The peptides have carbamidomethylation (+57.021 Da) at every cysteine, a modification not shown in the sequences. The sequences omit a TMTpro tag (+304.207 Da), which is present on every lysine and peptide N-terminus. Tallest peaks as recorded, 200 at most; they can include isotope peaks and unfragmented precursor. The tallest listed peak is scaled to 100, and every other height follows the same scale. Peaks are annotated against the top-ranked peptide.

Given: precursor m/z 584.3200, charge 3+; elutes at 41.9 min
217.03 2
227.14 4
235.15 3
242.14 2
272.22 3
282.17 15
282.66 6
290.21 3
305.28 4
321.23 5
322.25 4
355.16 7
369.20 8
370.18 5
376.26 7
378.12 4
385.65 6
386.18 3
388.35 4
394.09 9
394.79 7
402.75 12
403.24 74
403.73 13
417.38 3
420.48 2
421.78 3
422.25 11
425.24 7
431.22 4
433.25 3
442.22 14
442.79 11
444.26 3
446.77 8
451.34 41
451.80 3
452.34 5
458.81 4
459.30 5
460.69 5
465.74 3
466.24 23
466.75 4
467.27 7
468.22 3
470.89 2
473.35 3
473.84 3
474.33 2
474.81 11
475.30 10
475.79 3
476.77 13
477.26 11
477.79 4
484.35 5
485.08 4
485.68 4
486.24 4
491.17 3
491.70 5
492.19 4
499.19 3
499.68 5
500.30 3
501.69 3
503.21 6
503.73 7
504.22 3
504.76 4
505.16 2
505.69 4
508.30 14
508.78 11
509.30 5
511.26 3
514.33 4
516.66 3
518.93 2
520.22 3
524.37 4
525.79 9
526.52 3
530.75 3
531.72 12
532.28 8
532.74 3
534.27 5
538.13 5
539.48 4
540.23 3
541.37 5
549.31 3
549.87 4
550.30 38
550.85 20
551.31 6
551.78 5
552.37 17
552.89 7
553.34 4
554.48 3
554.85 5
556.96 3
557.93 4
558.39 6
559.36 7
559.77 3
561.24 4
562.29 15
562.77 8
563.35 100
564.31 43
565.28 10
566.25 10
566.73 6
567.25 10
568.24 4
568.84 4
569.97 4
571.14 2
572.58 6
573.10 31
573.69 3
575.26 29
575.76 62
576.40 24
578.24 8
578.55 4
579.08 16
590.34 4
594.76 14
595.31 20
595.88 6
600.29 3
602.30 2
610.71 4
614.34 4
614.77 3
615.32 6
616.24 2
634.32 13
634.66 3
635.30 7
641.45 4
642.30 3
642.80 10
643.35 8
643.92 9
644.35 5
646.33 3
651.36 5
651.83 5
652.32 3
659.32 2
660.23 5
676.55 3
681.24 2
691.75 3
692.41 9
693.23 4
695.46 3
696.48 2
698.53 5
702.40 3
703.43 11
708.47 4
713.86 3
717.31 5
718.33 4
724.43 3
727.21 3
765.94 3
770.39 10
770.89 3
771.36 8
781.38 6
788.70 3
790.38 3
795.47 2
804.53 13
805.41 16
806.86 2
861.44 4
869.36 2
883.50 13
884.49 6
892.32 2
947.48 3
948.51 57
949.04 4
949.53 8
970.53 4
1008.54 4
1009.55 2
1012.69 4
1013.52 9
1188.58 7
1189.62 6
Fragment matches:
mz,ion
272.22,y2 +PR
369.20,y3 +P
466.24,y4 +P
563.35,y5 +P
282.17,y5++
634.32,y6 +A
781.38,y7 +M(ox)
376.26,b1 +A
473.35,b2 +P
641.45,b4 +PA
770.39,b5 +E
883.50,b6 +L
970.53,b7 +S
1188.58,b9 +M(ox)A
595.31,b9++
643.35,b10++ +P
552.37,b3-H2O
476.77,b7-H2O++
550.30,b8-H2O++
564.31,y5 M+1
884.49,b6 M+1
1189.62,b9 M+1
Peptide matches: {"APPAELSM(ox)APPPPR": "90%"}
Modified residues: oxidation on M8 | Monoisotopic mass: 1749.9408 Da | Error: -1.5 ppm | Explained intensity: 23% | Backbone bonds with an ion: 11 of 13 | Protein match: E3 ubiquitin-protein ligase Hakai (CBLL1, Q75N03) | Protein positions: 262-275 | Protein's organism: Homo sapiens | Residues whose order the peaks leave open: P3-A4, P13-R14

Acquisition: The sample material stems from Homo sapiens. The proteins were cleaved with trypsin. Fragmentation mode: CID. The fragment scans are low resolution (about ±0.5 m/z).